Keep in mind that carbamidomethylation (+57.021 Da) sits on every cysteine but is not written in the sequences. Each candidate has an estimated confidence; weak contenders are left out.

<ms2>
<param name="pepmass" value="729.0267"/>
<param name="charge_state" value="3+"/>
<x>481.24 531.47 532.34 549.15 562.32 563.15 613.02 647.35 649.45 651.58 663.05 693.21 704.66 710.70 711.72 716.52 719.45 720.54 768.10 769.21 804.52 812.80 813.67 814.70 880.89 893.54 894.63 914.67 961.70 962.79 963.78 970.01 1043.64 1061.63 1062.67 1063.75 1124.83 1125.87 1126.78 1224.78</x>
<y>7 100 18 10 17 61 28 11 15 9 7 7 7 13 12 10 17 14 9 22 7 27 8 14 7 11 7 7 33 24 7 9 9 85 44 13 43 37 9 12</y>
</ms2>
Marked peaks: 562.32 (y5); 649.45 (y6 +S); 893.54 (y8 +DE); 1061.63 (y10 +PA); 531.47 (y10^2); 1224.78 (y11 +Y); 613.02 (y11^2); 768.10 (y13^2 +YF); 651.58 (b6); 814.70 (b7 +Y); 961.70 (b8 +F); 1124.83 (b9 +Y); 563.15 (b9^2); 647.35 (b11^2 +PA); 704.66 (b12^2 +D); 769.21 (b13^2 +E); 812.80 (b14^2 +S); 1043.64 (y10-18); 914.67 (y16-18^2); 894.63 (y8+i); 962.79 (b8+i); 1062.67 (y10+i); 1125.87 (b9+i)
Peptide matches:
* NKPVVLYFYPADESPGCTK (good, 90%)
Molecular formula: C100H149N23O30S; Monoisotopic mass: 2184.0561 Da; Precursor error: +1.0 ppm; Explained intensity: 78%; Cleavages seen: 8 of 18; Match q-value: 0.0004; Protein: thioredoxin-dependent peroxiredoxin (SELMODRAFT_105456, D8RQ35); Position in protein: 30-48; Taxon: Selaginella moellendorffii; Observed mass: 2184.058 Da; Order taken from the database: N1-L6, P10-A11, P15-K19

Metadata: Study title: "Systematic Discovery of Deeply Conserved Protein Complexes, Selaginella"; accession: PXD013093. Species: Selaginella moellendorffii. Conditions of this sample: run type: fraction series; material: green tissue; extract: native protein extract, size exclusion chromatography; fraction: SEC fraction 33. Peptides were produced with trypsin as the protease. Note that the instrument was Orbitrap Fusion Lumos. Expect fragment mass errors of up to 0.5 m/z.